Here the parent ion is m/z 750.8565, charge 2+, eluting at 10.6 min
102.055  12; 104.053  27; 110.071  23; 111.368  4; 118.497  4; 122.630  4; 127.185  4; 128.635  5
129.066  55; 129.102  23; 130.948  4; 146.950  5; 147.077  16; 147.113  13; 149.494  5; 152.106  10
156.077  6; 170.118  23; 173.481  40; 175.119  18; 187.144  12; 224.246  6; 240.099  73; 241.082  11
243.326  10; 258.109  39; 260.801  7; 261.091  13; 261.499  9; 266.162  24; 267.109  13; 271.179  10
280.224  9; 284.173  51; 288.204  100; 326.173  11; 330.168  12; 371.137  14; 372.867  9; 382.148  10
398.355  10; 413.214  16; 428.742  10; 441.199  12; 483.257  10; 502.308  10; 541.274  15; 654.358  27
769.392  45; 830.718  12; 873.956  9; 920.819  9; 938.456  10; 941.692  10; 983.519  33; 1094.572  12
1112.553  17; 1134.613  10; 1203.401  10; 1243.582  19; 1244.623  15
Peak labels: y1 +K 147.113 | y2 +H 284.173 | y3 +E 413.214 | y4 +Q 541.274 | y5 +I 654.358 | y6 +D 769.392 | y7 +K(+86.04) 983.519 | y8 +E 1112.553 | b2 +EQ 258.109 | y1-H2O 129.102 | y2-H2O 266.162 | y7-H2O++ 483.257 | b2-H2O 240.099 | b2-NH3 241.082 | b3-H2O 371.137 | a1 102.055 | ME internal 261.091 | EH internal 267.109 | K(+86.04)D internal 330.168 | Imm-M 104.053 | Imm-H 110.071
Top hit: EQMEK(+86.04)DIQEHK
Confidence: 90%
Theoretical neutral mass: 1499.6926 Da; Precursor mass error: +3.9 ppm; Bonds covered: 9 of 10; Neutral mass: 1499.698 Da

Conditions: The analysed material came from Mus musculus. Enzyme: trypsin. These are HCD spectra acquired on Q Exactive Plus.